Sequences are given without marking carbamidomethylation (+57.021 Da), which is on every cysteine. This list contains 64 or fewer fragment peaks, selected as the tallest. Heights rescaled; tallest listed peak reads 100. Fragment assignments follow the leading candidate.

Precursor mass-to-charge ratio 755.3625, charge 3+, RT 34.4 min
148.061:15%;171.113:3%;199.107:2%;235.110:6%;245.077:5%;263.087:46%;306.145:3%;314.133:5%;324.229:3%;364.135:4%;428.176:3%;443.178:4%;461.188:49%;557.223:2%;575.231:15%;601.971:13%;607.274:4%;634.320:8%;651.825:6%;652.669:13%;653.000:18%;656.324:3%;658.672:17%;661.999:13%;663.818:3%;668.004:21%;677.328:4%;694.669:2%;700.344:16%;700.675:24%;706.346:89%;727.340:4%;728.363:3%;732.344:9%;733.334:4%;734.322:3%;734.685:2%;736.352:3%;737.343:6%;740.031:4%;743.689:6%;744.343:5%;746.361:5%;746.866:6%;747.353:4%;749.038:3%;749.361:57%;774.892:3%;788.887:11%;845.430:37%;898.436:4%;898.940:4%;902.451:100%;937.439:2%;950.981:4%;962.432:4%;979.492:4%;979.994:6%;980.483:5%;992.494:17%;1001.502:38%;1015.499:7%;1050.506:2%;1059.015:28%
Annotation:
  148.061 y1 +E
  263.087 y2 +D
  364.135 y3 +T
  461.188 y4 +P
  575.231 y5 +N
  651.825 y11^2
  898.436 y15^2
  1015.499 y17^2 +AY
  677.328 y17^3
  235.110 b2 +YA
  306.145 b3 +A
  734.322 b6 +YHQ
  962.432 b8 +ID
  607.274 b10^2 +NH
  663.818 b11^2 +I
  732.344 b12^2 +H
  788.887 b13^2 +L
  845.430 b14^2 +I
  902.451 b15^2 +N
  950.981 b16^2 +P
  1001.502 b17^2 +T
  1059.015 b18^2 +D
  245.077 y2-H2O
  443.178 y4-H2O
  557.223 y5-H2O
  992.494 b17-H2O^2
  1050.506 b18-NH3^2
  749.361 precursor-H2O^3
  171.113 int(PT-CO)
  199.107 int(PT)
  314.133 int(PTD)
  428.176 int(NPTD)
  898.940 y15^2 iso1
Matches: {"YAAYHQIDNHIHLINPTDE": 0.99}
Elemental formula: C101H146N28O32 | Theoretical neutral mass: 2263.0658 Da | Stretches of unproven order: Y1-A2, H5-Q6, I7-D8, N9-H10

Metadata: Sample conditions: run type: standard. The spectra were recorded with HCD fragmentation. Sample: chemically synthesised peptides.